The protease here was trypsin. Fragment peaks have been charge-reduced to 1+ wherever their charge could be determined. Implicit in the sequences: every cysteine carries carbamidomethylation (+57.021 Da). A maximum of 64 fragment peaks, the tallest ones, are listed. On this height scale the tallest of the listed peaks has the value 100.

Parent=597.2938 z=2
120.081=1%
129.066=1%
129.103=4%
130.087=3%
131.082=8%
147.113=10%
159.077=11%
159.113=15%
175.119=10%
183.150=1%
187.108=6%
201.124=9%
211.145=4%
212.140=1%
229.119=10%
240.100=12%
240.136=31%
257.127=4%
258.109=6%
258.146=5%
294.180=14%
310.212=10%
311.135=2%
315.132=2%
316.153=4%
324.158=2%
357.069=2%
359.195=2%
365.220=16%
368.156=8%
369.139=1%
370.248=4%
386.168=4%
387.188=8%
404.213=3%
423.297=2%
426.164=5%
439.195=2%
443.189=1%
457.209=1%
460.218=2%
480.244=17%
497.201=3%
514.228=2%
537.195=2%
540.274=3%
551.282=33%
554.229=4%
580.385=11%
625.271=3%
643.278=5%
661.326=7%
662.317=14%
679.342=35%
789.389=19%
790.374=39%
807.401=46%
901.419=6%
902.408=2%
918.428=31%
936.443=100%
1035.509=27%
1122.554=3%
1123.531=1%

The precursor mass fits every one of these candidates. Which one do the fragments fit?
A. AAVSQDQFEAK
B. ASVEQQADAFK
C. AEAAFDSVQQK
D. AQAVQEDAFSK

Option: B; peptide: ASVEQQADAFK.

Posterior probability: 0.99
Peak labels:
* 936.443 = y(8)
* 807.401 = y(7)
* 790.374 = y(7)-NH3
* 679.342 = y(6)
* 551.282 = y(5)
* 240.136 = b(3)-H2O
* 918.428 = y(8)-H2O
* 1035.509 = y(9)
* 789.389 = y(7)-H2O
* 480.244 = y(4)
* 365.220 = y(3)
* 159.113 = internal SV-CO
* 662.317 = y(6)-NH3
* 294.180 = y(2)
* 240.100 = internal EQ-H2O
* 159.077 = b(2)
* 229.119 = internal VE
* 147.113 = y(1)
* 201.124 = internal VE-CO
* 368.156 = internal EQQ-H2O
* 131.082 = a(2)
* 387.188 = b(4)
* 661.326 = y(6)-H2O
* 187.108 = internal SV
* 258.109 = internal EQ
* 258.146 = b(3)
* 386.168 = internal EQQ
* 129.103 = y(1)-H2O
* 257.127 = internal QQ
* 316.153 = internal SVE
* 1122.554 = y(10)
* 130.087 = y(1)-NH3
* 359.195 = a(4)
* 460.218 = y(8)-NH3(2+)
* 315.132 = internal QAD
* 457.209 = internal EQQA
* 120.081 = imm(F)
* 443.189 = internal QQAD